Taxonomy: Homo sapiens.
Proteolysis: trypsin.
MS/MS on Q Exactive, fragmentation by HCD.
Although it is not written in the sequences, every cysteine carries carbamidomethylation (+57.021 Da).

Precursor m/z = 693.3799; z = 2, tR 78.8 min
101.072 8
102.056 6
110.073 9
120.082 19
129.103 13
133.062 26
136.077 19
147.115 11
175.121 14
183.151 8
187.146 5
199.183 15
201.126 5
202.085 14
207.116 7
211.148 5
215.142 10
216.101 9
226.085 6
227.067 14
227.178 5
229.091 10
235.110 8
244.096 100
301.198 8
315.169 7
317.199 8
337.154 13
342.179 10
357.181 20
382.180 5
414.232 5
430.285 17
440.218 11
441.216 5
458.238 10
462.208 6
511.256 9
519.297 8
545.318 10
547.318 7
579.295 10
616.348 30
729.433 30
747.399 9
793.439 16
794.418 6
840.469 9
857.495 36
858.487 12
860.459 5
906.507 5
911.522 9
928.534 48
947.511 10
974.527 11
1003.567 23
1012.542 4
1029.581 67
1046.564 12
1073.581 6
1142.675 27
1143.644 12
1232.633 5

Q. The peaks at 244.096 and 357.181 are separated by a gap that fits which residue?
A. The difference is 113.085, which corresponds to leucine or isoleucine (L/I), residue mass 113.084.

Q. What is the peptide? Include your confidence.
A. DQLTAQLADLAAR
Match probability: 99%
Other possibilities: n/a

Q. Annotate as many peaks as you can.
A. 101.072 imm Q, 175.121 y1, 187.146 internal-LT-CO, 215.142 internal-LT, 216.101 a2, 226.085 b2-H2O, 227.067 b2-NH3, 244.096 b2, 317.199 y3, 357.181 b3, 430.285 y4, 440.218 b4-H2O, 458.238 b4, 511.256 b5-H2O, 545.318 y5, 616.348 y6, 729.433 y7, 840.469 y8-NH3, 857.495 y8, 928.534 y9, 1012.542 y10-NH3, 1029.581 y10, 1142.675 y11

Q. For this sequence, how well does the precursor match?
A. The m/z calculates to 693.3728, so the error is +10.2 ppm.